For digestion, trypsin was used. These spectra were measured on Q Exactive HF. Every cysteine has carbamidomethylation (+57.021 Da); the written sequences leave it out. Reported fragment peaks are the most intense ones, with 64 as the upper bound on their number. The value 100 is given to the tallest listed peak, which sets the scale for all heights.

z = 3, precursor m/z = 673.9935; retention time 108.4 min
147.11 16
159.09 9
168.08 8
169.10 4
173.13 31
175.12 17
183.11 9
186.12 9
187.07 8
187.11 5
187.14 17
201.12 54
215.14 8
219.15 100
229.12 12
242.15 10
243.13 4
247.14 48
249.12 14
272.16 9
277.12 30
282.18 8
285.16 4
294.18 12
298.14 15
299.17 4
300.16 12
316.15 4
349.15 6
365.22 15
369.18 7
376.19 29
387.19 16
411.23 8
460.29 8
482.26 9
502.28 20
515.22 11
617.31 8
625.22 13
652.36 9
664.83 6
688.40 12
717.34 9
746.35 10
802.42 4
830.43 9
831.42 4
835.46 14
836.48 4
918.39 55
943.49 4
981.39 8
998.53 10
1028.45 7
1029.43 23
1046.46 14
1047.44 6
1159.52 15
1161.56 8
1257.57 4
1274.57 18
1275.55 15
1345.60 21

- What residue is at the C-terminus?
  Lysine (K).

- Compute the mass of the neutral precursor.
  2018.959 Da, the result of (m/z minus 1.00728) times 3.

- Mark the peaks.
  147.11 y1
169.10 internal-VS-H2O
173.13 internal-SL-CO
183.11 y3++
187.07 internal-AD
187.11 internal-VS
201.12 internal-SL
219.15 a2
229.12 internal-EV
242.15 internal-LQ
243.13 y4-NH3++
247.14 b2
249.12 internal-FE-CO
272.16 internal-SLA
277.12 internal-FE
294.18 y2
298.14 internal-EVS-H2O
299.17 internal-LQG
300.16 y5-H2O++
316.15 internal-EVS
365.22 y3
376.19 b3
387.19 internal-SLAD
502.28 y4
515.22 y9-NH3++
617.31 y5
746.35 y6
918.39 y8
1028.45 y9-H2O
1029.43 y9-NH3
1046.46 y9
1159.52 y10
1274.57 y11
1345.60 y12

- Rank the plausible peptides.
  VFEVSLADLQGDEDHAFK, probability 0.99

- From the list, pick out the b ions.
  b2 and b3.

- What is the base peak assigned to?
  m/z 219.15 is due to a2, that is, the first 2 residues (VF), charge 1+, minus CO.

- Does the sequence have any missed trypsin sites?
  There are none.

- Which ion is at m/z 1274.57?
  m/z 1274.57 is identified as y11, representing the last 11 residues (DLQGDEDHAFK), charge 1+.